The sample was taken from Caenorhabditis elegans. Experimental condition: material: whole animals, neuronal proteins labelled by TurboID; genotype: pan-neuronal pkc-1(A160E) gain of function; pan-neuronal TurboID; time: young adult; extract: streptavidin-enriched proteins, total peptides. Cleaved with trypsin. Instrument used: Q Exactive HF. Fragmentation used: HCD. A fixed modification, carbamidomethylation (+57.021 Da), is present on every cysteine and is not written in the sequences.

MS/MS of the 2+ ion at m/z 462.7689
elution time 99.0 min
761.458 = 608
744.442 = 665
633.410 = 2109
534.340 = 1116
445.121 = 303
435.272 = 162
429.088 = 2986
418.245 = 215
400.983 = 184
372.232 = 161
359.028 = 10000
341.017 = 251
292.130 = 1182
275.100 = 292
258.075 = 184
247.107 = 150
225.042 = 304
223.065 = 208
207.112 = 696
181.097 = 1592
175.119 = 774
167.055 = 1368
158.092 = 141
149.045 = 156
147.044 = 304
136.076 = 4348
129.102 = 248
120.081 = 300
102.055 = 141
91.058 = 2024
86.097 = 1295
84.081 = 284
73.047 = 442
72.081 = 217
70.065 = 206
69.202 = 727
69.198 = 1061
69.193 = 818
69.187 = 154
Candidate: YQVVFLR
P(correct): 0.99
Could also be: none
Modifications: none
Chemical formula: C45H69N11O10
Mass error: +0.4 ppm
Bond coverage: 5 of 6
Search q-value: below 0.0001
From protein: Lysozyme-like protein 2 (lys-2, O62416)
Observed mass: 923.523 Da
Order not fixed by the main ion series: F5-L6
Fragment annotation: 175.119 -> y1+; 435.272 -> y3+; 534.340 -> y4+; 633.410 -> y5+; 761.458 -> y6+; 292.130 -> b2+; 158.092 -> y1-NH3+; 418.245 -> y3-NH3+; 744.442 -> y6-NH3+; 275.100 -> b2-NH3+; 72.081 -> Imm-V; 86.097 -> Imm-L/I; 120.081 -> Imm-F; 136.076 -> Imm-Y